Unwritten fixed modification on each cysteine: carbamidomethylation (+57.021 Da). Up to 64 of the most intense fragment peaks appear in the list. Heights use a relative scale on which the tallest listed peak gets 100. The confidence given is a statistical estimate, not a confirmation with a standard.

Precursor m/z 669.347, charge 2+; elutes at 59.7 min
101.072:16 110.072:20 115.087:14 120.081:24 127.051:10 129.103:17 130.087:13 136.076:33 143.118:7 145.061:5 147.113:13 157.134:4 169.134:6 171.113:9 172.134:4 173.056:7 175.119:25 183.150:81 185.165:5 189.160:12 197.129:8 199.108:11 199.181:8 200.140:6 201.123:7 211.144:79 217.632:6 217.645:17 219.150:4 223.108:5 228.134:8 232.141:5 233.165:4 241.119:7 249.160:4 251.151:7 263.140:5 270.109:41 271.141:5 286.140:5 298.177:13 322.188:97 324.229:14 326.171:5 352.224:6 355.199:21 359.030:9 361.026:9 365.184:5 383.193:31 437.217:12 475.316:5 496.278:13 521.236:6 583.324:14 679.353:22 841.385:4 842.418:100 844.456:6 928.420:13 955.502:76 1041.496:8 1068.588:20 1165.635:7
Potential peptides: {"GDPLIYK[GG]DFR": "99%"}
Elemental formula: C61H92N16O18; Backbone bonds with an ion: 8 of 9; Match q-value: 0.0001; Protein's organism: Homo sapiens; Order not shown by the fragments: G1-D2
Identified fragments:
101.072 16 n/a
110.072 20 n/a
115.087 14 n/a
120.081 24 imm(F)
127.051 10 n/a
129.103 17 n/a
130.087 13 n/a
136.076 33 imm(Y)
143.118 7 n/a
145.061 5 a2
147.113 13 n/a
157.134 4 n/a
169.134 6 n/a
171.113 9 n/a
172.134 4 n/a
173.056 7 b2
175.119 25 y1
183.150 81 int(PL-CO)
185.165 5 n/a
189.160 12 n/a
197.129 8 n/a
199.108 11 n/a
199.181 8 n/a
200.140 6 n/a
201.123 7 n/a
211.144 79 int(PL)
217.632 6 n/a
217.645 17 n/a
219.150 4 n/a
223.108 5 n/a
228.134 8 n/a
232.141 5 n/a
233.165 4 n/a
241.119 7 n/a
249.160 4 n/a
251.151 7 n/a
263.140 5 n/a
270.109 41 b3
271.141 5 n/a
286.140 5 n/a
298.177 13 n/a
322.188 97 y2
324.229 14 int(PLI)
326.171 5 int(DPL)
352.224 6 n/a
355.199 21 a4
359.030 9 n/a
361.026 9 n/a
365.184 5 b4-H2O
383.193 31 b4
437.217 12 y3
475.316 5 n/a
496.278 13 b5
521.236 6 int(YK[GG]D)
583.324 14 y8(2+)
679.353 22 y4
841.385 4 n/a
842.418 100 y5
844.456 6 int(PLIYK[GG]D)
928.420 13 n/a
955.502 76 y6
1041.496 8 n/a
1068.588 20 y7
1165.635 7 y8

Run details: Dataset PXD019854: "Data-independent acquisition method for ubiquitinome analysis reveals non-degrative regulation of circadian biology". The sample originates from Homo sapiens. The sample was digested using trypsin. MS2 spectra: HCD, acquired on Q Exactive.